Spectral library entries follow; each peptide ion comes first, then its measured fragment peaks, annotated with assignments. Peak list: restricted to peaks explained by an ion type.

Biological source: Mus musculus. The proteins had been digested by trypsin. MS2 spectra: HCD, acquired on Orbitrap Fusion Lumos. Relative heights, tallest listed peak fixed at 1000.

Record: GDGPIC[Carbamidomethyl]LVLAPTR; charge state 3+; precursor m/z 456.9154
133.043 <147> imm. C(cam),
173.056 <107> b2,
175.119 <282> y1,
187.113 <69> y3^2+,
356.191 <109> y3-NH3,
373.219 <672> y3,
444.258 <738> y4,
557.341 <1000> y5,
656.411 <106> y6,
695.312 <97> b7-H2O
Conf.: high, 99%

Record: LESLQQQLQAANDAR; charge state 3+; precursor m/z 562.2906
101.071 <972> imm. Q,
102.055 <158> imm. E,
112.087 <120> imm. R-NH3,
158.092 <114> y1-NH3,
175.119 <713> y1,
215.138 <555> a2,
243.133 <345> b2,
246.156 <904> y2,
330.165 <135> b3,
364.174 <115> y7-H2O^2+,
475.225 <143> y4,
546.261 <606> y5,
617.300 <1000> y6,
728.328 <296> y7-NH3,
745.361 <680> y7,
858.440 <311> y8
Conf.: high, 99%